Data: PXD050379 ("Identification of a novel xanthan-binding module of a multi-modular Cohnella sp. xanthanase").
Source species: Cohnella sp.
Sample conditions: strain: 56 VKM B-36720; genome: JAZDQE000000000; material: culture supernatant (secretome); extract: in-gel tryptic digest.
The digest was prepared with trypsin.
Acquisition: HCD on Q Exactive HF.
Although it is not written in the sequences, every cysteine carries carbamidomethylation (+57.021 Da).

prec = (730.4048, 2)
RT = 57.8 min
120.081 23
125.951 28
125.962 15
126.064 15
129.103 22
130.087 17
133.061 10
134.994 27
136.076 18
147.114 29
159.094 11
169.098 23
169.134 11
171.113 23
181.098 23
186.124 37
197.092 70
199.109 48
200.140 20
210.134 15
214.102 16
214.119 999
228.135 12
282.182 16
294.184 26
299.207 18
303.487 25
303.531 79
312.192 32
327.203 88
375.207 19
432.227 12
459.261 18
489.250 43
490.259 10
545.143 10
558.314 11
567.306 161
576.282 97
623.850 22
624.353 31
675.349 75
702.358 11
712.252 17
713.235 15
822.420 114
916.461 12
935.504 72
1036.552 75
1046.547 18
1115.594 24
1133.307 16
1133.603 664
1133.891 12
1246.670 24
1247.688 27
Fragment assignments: 147.11: y1 +K; 375.21: y3 +PM; 432.23: y4 +G; 489.25: y5 +G; 576.28: y6 +S; 675.35: y7 +V; 822.42: y8 +F; 935.50: y9 +I; 1036.55: y10 +T; 1133.60: y11 +P; 567.31: y11 2+; 623.85: y12 2+ +I; 214.12: b2 +VN; 327.20: b3 +I; 129.10: y1-H2O; 130.09: y1-NH3; 1115.59: y11-H2O; 197.09: b2-NH3; 186.12: a2; 299.21: a3; 171.11: internal-PT-CO; 181.10: internal-PT-H2O; 199.11: internal-PT; 200.14: internal-NI-CO; 228.14: internal-NI; 294.18: internal-IPT-H2O; 312.19: internal-IPT; 459.26: internal-PTIF; 120.08: immonium F; 624.35: y12 2+ 13C
Top candidate: VNIPTIFVSGGPMK
Est. probability: 50%
Other contenders: VNIPTLFVSGGPMK - 50%
The sequence fits with Ile and with Leu.